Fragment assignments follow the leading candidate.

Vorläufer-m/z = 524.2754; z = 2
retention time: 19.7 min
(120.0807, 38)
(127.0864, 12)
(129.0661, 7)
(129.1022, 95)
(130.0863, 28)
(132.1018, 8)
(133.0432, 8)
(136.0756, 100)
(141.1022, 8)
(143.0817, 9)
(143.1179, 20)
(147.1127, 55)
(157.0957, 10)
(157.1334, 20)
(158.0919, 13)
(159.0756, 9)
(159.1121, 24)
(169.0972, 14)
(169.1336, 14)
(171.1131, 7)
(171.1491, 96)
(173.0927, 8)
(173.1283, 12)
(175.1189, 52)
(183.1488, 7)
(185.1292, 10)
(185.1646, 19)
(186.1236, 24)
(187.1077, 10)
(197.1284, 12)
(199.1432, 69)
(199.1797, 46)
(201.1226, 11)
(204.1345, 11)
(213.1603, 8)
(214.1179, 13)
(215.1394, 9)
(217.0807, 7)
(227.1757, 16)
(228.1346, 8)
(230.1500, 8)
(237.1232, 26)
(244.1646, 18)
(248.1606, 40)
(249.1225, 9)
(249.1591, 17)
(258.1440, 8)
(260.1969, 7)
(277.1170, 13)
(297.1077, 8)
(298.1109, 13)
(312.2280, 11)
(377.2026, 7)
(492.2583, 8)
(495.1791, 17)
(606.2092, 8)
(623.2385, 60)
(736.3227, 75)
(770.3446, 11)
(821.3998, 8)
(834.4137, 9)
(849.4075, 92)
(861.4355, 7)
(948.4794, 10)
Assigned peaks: a2 at 171.1491, y6 at 849.4075, y5 at 736.3227, b2 at 199.1432, y4 at 623.2385, y1 at 175.1189, y3 at 495.1791, y1-NH3 at 158.0919, b3 at 312.2280, y7 at 948.4794, y4-NH3 at 606.2092, immonium C(cam) at 133.0432
Rank 1: VVIIQC(cam)C(cam)R, high
Calculated monoisotopic mass: 1046.5365 Da
Bond coverage: 6 of 7
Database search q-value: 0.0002
Precursor neutral mass: 1046.536 Da
Order not shown by the fragments: none

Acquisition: The sample analysed here came from Gallus gallus. Sample details: material: enrichment culture cell pellet from caecal digesta; treatment: 13C-labelled myo-inositol, 1 mM; dose: 1 mM; time: 8 hour incubation; medium: anaerobic minimal medium, 39 °C. The proteins underwent trypsin digestion. Note that the data were acquired on Q Exactive HF with HCD fragmentation.